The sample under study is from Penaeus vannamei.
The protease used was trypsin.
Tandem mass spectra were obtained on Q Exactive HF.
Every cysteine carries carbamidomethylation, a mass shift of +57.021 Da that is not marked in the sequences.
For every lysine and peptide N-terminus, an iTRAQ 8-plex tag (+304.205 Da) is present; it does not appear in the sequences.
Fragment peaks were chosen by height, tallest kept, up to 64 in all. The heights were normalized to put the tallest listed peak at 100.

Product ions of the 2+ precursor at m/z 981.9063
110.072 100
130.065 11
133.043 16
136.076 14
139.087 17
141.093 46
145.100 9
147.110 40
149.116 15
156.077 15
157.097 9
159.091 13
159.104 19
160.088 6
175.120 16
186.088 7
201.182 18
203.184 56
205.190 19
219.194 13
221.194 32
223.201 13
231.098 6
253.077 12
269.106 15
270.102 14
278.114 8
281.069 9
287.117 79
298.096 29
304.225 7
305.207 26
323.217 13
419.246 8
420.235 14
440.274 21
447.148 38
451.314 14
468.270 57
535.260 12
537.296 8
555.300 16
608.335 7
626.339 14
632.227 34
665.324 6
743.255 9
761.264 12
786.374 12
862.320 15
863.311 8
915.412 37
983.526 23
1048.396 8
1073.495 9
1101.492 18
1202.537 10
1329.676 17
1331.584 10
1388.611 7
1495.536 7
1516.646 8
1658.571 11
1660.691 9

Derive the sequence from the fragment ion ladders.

Precursor (2+) at m/z 981.9063: neutral mass 1961.798 Da.

In the y series, reading runs from the C-terminus and begins at water plus a proton (19.018):
y2 287.117: +268.099 = a gap that may be H + M (this step gives no order)
y3 447.148: +160.031 = C(+57.02)
y5 632.227: +185.079 = a gap that may be A + N, or G + Q (this step gives no order)
y6 761.264: +129.037 = E
y7 862.320: +101.056 = T
y8 1048.396: +186.076 = W
y(n) 1495.536: +447.140 = a gap of unknown composition
Taking the last y ion from MH+ leaves 467.27 = Y with the terminal +304.21

Series: b; read from: N-terminus; start: a proton (1.007):
b1 468.270: +467.263 = Y with the terminal +304.21
b2 555.300: +87.030 = S
b3 626.339: +71.039 = A
b4 786.374: +160.035 = C(+57.02)
b5 915.412: +129.038 = E
b6 1101.492: +186.080 = W
b7 1202.537: +101.045 = T
b8 1331.584: +129.047 = E
b9 1388.611: +57.027 = G

Between the cleavages of b 1388.611 and y 447.148, by the precursor mass: 128.05 = Q

So far the sequence reads YSACEWTEGQC<268.099>, with masses in place of the unread parts.

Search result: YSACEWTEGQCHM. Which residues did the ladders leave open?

268.099 = HM (calculated 268.099)
Peptide mass: 1961.801 Da (calculated).

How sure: almost certain, 99%
Ions assigned: immonium H (110.072), immonium C(cam) (133.043), immonium Y (136.076), immonium W (159.091), internal GQ (186.088), internal TE (231.098), y2-H2O+ (269.106), internal CH-CO (270.102), y2+ (287.117), internal CH (298.096), a1+ (440.274), y3+ (447.148), b1+ (468.270), b2-H2O+ (537.296), b2+ (555.300), b3-H2O+ (608.335), b3+ (626.339), y5+ (632.227), y6-H2O+ (743.255), y6+ (761.264), b4+ (786.374), y7+ (862.320), b5+ (915.412), y8+ (1048.396), a6+ (1073.495), b6+ (1101.492), b7+ (1202.537), b8+ (1331.584), b9+ (1388.611), y12+ (1495.536), b10+ (1516.646)